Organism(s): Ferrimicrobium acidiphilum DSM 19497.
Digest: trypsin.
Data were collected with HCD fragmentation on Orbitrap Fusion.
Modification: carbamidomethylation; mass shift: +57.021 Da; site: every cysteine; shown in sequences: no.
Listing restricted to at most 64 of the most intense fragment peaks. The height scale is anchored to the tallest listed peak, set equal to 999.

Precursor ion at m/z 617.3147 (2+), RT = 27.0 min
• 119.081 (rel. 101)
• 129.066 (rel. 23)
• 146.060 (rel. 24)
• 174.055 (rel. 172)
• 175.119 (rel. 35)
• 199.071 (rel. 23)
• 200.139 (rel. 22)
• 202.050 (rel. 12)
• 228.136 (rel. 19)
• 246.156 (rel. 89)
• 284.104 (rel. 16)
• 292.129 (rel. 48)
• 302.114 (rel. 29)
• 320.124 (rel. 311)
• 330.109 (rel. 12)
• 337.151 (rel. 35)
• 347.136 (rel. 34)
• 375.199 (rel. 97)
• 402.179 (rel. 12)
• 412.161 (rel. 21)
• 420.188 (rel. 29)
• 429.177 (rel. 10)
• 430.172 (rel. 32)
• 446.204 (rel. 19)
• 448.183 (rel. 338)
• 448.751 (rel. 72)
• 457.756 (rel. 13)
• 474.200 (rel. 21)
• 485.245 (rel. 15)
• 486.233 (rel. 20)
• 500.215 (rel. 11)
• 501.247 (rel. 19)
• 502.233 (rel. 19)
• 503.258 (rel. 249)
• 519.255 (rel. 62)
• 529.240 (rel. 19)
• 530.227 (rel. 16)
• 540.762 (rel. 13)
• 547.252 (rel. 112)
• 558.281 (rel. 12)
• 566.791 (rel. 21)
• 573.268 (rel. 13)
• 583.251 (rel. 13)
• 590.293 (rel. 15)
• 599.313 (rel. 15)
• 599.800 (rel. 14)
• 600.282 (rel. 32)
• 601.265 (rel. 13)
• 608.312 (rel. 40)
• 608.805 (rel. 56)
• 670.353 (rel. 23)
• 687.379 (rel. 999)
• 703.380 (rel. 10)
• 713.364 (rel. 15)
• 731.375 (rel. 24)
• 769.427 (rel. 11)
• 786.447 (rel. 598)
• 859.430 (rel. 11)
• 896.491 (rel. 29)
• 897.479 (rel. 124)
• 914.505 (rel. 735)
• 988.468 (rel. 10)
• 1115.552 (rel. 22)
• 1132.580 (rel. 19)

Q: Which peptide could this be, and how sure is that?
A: TW[Dioxidation]QVALQEAR
Assignment confidence: strong
Also possible: none

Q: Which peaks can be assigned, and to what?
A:
- y1, 175.119
- internal-QV-28, 200.139
- internal-QV, 228.136
- y2, 246.156
- a2, 292.129
- b2-18, 302.114
- b2, 320.124
- internal-W[Dioxidation]Q, 347.136
- y3, 375.199
- a3, 420.188
- b3-18, 430.172
- internal-W[Dioxidation]QV, 446.204
- b3, 448.183
- y8-18(2+), 448.751
- y8(2+), 457.756
- y4-18, 485.245
- y4-17, 486.233
- y4, 503.258
- a4, 519.255
- b4-18, 529.240
- b4-17, 530.227
- b4, 547.252
- y9-17(2+), 558.281
- y9(2+), 566.791
- y5-17, 599.313
- b5-18, 600.282
- b5-17, 601.265
- p-18(2+), 608.312
- p-17(2+), 608.805
- y6-17, 670.353
- y6, 687.379
- a6, 703.380
- b6-18, 713.364
- b6, 731.375
- y7-17, 769.427
- y7, 786.447
- b7, 859.430
- y8-18, 896.491
- y8-17, 897.479
- y8, 914.505
- b8, 988.468
- y9-17, 1115.552
- y9, 1132.580

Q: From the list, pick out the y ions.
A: y1, y2, y3, y4, y6, y7, y8 and y9.

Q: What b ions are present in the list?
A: b2, b3, b4, b6, b7 and b8.

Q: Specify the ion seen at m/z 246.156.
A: The identity of the m/z 246.156 peak is y2: the last 2 residues (AR), charge 1+.

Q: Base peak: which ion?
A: You are looking at y6 at m/z 687.379, which corresponds to the last 6 residues (ALQEAR), charge 1+.